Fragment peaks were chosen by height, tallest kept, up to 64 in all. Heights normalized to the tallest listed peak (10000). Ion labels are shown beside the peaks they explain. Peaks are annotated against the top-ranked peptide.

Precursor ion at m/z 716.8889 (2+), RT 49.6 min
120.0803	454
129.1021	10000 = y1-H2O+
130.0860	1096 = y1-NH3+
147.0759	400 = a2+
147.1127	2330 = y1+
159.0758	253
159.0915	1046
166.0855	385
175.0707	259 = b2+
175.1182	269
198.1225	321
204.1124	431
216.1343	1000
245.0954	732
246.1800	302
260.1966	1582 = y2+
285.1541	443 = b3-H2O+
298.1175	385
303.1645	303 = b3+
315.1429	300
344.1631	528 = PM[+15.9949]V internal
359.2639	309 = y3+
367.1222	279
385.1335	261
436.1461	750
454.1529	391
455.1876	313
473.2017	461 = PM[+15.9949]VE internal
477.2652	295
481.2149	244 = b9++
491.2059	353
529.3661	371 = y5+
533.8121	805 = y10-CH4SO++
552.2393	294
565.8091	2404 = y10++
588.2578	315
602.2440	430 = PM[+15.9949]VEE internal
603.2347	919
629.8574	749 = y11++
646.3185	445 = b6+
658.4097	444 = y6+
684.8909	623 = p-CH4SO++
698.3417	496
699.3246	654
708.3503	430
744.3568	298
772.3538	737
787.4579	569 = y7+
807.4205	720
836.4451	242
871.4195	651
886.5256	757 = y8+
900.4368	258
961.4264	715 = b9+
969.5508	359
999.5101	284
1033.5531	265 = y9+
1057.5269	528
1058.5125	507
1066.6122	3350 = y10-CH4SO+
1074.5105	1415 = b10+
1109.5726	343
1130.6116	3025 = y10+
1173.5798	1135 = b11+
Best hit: SSKPM[+15.9949]VEEGLVIK (almost certain, 99%)
Monoisotopic mass: 1431.7643 Da | Mass error: -0.7 ppm | From protein: Lipoyl-binding domain-containing protein (AXG93_2210s1080, A0A176VWN7) | Location: 219-231 | Protein's organism: Marchantia polymorpha | Measured neutral mass: 1431.763 Da | Residues whose order the peaks leave open: none

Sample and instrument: The biological source of the sample is Marchantia polymorpha. Peptides were generated by digestion with trypsin. MS instrument: Orbitrap Exploris 480 | fragmentation: HCD.